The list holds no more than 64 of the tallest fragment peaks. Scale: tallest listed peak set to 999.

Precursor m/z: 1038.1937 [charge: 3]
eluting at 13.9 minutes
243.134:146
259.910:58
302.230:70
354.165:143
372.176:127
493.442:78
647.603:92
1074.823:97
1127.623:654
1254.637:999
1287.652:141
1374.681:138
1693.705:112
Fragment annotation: 354.17 [internal EEL-H2O], 372.18 [internal EEL], 1254.64 [b21++], 1374.68 [y12]
Rank 1: LTDFKQYPIDM[+15.9949]KELLGIEIDEELDTK, low, 60% or anything else, low, 40%
Neutral mass: 3111.559 Da

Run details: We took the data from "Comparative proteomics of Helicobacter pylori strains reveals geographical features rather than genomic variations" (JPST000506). The proteins had been digested by trypsin.